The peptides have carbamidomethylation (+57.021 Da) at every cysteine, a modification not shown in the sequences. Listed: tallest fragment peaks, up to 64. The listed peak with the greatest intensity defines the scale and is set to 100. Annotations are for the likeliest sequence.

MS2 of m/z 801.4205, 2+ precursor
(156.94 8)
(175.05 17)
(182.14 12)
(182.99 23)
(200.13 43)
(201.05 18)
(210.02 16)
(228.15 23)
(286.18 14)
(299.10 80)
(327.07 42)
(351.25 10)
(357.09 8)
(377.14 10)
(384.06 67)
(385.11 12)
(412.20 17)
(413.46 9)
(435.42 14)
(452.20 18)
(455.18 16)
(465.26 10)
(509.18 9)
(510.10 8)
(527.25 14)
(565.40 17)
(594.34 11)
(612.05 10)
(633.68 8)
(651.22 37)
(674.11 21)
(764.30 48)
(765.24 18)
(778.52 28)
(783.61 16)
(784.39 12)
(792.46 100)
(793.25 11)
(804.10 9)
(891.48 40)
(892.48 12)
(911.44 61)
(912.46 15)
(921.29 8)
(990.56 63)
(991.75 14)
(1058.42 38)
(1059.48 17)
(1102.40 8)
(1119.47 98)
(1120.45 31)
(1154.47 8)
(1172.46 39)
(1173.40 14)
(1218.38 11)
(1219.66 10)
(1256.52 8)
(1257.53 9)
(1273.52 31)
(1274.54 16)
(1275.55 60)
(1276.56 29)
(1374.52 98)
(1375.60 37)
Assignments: 175.05 [y1 +R], 651.22 [y5], 764.30 [y6 +L], 911.44 [y7 +F], 1058.42 [y8 +F], 1172.46 [y9 +N], 1273.52 [y10 +T], 1374.52 [y11 +T], 228.15 [b2 +QV], 156.94 [y1-H2O], 1154.47 [y9-H2O], 1256.52 [y10-NH3], 210.02 [b2-H2O], 412.20 [b4-H2O], 527.25 [b5-NH3], 674.11 [b6-NH3], 200.13 [a2], 792.46 [p-H2O 2+], 765.24 [y6 M+1], 912.46 [y7 M+1], 1059.48 [y8 M+1], 1173.40 [y9 M+1], 1274.54 [y10 M+1], 1375.60 [y11 M+1]
Peptide candidates: {"QVTTNFFLSEFLR": "99%"}
Modifications: none
Chemical formula: C75H112N18O21
Calculated monoisotopic mass: 1600.8249 Da
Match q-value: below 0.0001
Measured neutral mass: 1600.826 Da

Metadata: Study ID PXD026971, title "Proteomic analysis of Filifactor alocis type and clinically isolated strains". The biological material was derived from Filifactor alocis. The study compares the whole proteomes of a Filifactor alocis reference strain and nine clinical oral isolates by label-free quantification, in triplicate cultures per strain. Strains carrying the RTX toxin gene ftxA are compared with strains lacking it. Conditions of this sample: material: cells; medium: fastidious anaerobe agar; time: 3 days; extract: tryptic digest (PreOmics iST). Protein cleavage by trypsin. Run on Orbitrap Fusion, fragmented with HCD. The fragment scans are low resolution (about ±0.5 m/z).